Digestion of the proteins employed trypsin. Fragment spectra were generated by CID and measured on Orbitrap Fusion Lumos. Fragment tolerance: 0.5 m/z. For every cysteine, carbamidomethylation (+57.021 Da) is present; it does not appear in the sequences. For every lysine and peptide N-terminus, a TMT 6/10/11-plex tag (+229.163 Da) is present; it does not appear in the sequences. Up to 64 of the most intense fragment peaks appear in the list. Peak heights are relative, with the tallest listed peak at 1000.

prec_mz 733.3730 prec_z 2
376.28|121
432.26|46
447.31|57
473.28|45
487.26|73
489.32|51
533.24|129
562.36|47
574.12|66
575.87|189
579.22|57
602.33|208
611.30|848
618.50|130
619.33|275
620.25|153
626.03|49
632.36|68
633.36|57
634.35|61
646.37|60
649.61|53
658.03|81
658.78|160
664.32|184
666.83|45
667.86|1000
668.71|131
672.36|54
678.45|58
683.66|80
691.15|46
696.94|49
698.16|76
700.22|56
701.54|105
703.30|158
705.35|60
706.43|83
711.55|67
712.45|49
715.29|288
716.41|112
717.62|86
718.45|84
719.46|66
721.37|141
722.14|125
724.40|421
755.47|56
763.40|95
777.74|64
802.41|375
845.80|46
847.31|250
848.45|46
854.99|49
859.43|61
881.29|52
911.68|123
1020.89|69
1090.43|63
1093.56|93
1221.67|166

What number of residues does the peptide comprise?
12 amino acid residues.

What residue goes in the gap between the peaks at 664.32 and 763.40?
A gap of 99.08 fits valine (V), residue mass 99.07.

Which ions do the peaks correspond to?
664.32: y7
763.40: y8
487.26: b2
703.30: b4
802.41: b5
859.43: b6
1093.56: b8
1221.67: b10
646.37: y7-H2O
1090.43: y11-NH3
724.40: parent-H2O 2+

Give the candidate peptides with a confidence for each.
EQSEVGSM(+15.99)GALL [near certain, 99%]

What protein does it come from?
Protein transport protein Sec61 subunit alpha isoform 1 (Sec61a1, P61621), residues 464 to 475; it is shared, with other genes numbering 1.

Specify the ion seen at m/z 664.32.
m/z 664.32 is due to y7, that is, the last 7 residues (GSMGALL), charge 1+.